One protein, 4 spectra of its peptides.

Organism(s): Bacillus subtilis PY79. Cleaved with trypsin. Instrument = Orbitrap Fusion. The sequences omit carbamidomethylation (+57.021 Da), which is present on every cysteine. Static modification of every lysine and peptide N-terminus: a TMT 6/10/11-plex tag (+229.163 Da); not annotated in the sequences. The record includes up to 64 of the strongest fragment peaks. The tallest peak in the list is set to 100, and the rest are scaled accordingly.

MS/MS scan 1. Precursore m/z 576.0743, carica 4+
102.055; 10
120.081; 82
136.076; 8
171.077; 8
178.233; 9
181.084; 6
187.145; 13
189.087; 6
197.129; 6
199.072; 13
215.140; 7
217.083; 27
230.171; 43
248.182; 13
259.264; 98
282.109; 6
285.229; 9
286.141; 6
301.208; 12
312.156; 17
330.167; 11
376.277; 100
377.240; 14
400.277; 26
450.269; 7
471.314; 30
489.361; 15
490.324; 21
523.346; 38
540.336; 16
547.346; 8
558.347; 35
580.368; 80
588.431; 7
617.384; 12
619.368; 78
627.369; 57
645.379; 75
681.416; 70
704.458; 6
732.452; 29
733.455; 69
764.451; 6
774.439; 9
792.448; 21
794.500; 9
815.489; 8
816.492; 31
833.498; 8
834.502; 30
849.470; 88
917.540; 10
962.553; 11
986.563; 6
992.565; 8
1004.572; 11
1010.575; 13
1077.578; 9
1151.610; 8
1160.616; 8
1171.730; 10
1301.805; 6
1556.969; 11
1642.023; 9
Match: AVASSFGLDTIDTLTGFK (confident)
Annotated peaks:
* 120.081 = Imm-F
* 187.145 = int. TI-CO
* 189.087 = int. DT-CO
* 197.129 = int. TI-H2O
* 199.072 = int. DT-H2O
* 215.140 = int. TI
* 217.083 = int. DT
* 230.171 = intact tag
* 286.141 = int. GLD
* 301.208 = b(1)+
* 312.156 = int. LDT-H2O
* 330.167 = int. LDT
* 376.277 = y(1)+
* 400.277 = b(2)+
* 471.314 = b(3)+
* 523.346 = y(2)+
* 540.336 = b(4)-H2O+
* 558.347 = b(4)+
* 580.368 = y(3)+
* 617.384 = a(5)+
* 627.369 = b(5)-H2O+
* 645.379 = b(5)+
* 681.416 = y(4)+
* 764.451 = a(6)+
* 774.439 = b(6)-H2O+
* 792.448 = b(6)+
* 794.500 = y(5)+
* 849.470 = b(7)+
* 962.553 = b(8)+
* 992.565 = y(7)-H2O+
* 1010.575 = y(7)+
* 1077.578 = b(9)+
* 1160.616 = b(10)-H2O+

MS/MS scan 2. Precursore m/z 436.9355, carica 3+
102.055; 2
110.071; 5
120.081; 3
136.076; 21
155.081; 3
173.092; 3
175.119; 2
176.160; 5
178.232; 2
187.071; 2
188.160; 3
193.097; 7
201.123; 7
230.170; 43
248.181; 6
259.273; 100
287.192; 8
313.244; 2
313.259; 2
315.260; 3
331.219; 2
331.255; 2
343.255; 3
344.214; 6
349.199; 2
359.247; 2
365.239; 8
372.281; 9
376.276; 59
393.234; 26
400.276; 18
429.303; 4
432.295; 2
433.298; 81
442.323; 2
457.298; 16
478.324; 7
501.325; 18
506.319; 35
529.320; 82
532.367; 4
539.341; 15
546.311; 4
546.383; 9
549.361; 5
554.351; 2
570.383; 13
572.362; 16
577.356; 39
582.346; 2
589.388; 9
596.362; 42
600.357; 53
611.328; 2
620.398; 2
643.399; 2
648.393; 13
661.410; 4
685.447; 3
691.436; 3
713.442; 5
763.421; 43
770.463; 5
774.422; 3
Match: GLEALGYK (confident)
Annotated peaks:
* 102.055 = Imm-E
* 136.076 = Imm-Y
* 230.170 = intact tag
* 287.192 = b(1)+
* 359.247 = y(1)-NH3+
* 372.281 = a(2)+
* 376.276 = y(1)+
* 400.276 = b(2)+
* 501.325 = a(3)+
* 529.320 = b(3)+
* 539.341 = y(2)+
* 572.362 = a(4)+
* 582.346 = b(4)-H2O+
* 596.362 = y(3)+
* 600.357 = b(4)+
* 685.447 = a(5)+
* 691.436 = y(4)-H2O+
* 713.442 = b(5)+
* 770.463 = b(6)+

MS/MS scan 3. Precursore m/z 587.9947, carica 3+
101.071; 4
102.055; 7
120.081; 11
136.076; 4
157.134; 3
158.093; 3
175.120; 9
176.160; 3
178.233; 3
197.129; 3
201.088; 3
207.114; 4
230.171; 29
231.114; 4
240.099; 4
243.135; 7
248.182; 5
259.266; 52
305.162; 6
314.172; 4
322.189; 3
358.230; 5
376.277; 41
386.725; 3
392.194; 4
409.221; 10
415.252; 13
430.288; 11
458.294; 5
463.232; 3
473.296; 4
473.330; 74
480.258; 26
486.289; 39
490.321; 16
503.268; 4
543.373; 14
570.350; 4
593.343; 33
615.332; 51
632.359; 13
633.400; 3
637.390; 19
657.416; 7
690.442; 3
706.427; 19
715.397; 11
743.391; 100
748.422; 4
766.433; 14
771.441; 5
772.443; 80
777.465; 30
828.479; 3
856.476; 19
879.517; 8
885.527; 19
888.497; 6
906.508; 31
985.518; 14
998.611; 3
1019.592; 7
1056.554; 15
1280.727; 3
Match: QGAEQIEAILASFR (confident)
Annotated peaks:
* 101.071 = Imm-Q
* 102.055 = Imm-E
* 120.081 = Imm-F
* 158.093 = y(1)-NH3+
* 175.120 = y(1)+
* 201.088 = int. AE
* 230.171 = intact tag
* 243.135 = int. IE
* 305.162 = y(2)-NH3+
* 314.172 = int. IEA
* 322.189 = y(2)+
* 358.230 = b(1)+
* 392.194 = y(3)-NH3+
* 409.221 = y(3)+
* 415.252 = b(2)+
* 458.294 = a(3)+
* 463.232 = y(4)-NH3+
* 480.258 = y(4)+
* 486.289 = b(3)+
* 593.343 = y(5)+
* 615.332 = b(4)+
* 706.427 = y(6)+
* 715.397 = a(5)+
* 743.391 = b(5)+
* 777.465 = y(7)+
* 828.479 = a(6)+
* 856.476 = b(6)+
* 888.497 = y(8)-H2O+
* 906.508 = y(8)+
* 985.518 = b(7)+
* 1019.592 = y(9)+
* 1056.554 = b(8)+
Further peaks fit a co-eluting peptide: SLLNDILEFNK/3 at m/z 588.68, with y(1)+ 376.277, b(2)+ 430.288, y(2)+ 490.321, b(3)+ 543.373, y(3)+ 637.390, b(4)+ 657.416, y(4)+ 766.433, b(5)+ 772.443, y(5)+ 879.517, b(6)+ 885.527, b(7)+ 998.611

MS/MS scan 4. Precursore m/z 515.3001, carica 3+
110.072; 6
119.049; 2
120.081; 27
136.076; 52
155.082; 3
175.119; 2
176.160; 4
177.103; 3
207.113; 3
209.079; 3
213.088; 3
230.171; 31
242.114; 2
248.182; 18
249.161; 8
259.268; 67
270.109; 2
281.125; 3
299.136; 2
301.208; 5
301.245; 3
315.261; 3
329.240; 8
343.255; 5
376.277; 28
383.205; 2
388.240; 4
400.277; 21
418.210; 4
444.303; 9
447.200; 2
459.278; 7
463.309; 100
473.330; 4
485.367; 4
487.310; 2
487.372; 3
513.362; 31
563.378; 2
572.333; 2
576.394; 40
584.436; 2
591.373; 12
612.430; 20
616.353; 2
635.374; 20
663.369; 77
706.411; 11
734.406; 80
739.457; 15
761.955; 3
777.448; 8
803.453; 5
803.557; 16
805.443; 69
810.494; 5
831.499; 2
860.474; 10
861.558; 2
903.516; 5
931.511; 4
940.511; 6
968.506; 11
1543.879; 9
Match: ASAGFAAYISK (confident)
Annotated peaks:
* 120.081 = Imm-F
* 136.076 = Imm-Y
* 230.171 = intact tag
* 301.208 = b(1)+
* 376.277 = y(1)+
* 388.240 = b(2)+
* 459.278 = b(3)+
* 463.309 = y(2)+
* 576.394 = y(3)+
* 635.374 = a(5)+
* 663.369 = b(5)+
* 706.411 = a(6)+
* 734.406 = b(6)+
* 739.457 = y(4)+
* 777.448 = a(7)+
* 805.443 = b(7)+
* 810.494 = y(5)+
* 940.511 = a(8)+
* 968.506 = b(8)+

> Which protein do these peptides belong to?
Phosphoglucomutase (pgcA, P18159).

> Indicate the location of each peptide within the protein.
ASAGFAAYISK (68-78), GLEALGYK (248-255), AVASSFGLDTIDTLTGFK (364-381), QGAEQIEAILASFR (467-480).

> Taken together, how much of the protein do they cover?
The coverage comes to 51 of 581 residues, or 9%.